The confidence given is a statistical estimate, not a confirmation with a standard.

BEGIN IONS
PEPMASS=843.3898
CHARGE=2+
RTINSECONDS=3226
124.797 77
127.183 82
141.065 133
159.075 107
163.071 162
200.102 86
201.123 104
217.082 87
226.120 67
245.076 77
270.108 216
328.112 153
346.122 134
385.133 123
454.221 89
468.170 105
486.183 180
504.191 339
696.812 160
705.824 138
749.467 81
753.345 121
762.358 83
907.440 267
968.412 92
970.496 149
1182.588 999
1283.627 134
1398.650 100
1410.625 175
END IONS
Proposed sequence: GTEDTPDNRPQAQISG, 90%
Calculated monoisotopic mass: 1684.7653 Da
Precursor error: -0.1 ppm
Intensity explained: 85%
From protein: Ribosomal protein L23 (ECC02_003603, A0A7J6Y9U7)
Residues: 297-312
Species: Trypanosoma cruzi
Observed mass: 1684.765 Da
Order not shown by the fragments: G1-T2, P6-D7, N8-Q13, S15-G16
Assigned peaks: 141.065 b2-18; 159.075 b2; 163.071 y2; 200.102 internal-QA; 201.123 internal-IS; 217.082 internal-DT; 226.120 internal-PQ; 245.076 internal-ED; 270.108 b3-18; 328.112 internal-TED-18; 346.122 internal-TED; 385.133 b4-18; 486.183 b5-18; 504.191 b5; 696.812 b13-18^2; 705.824 b13^2; 753.345 b14-18^2; 762.358 b14^2; 968.412 b9-18; 970.496 y9; 1182.588 y11; 1283.627 y12; 1398.650 y13; 1410.625 b13

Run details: The study covers Leishmania tarentolae and Trypanosoma cruzi cruzi. Digestion protease: trypsin. These spectra were measured on Q Exactive.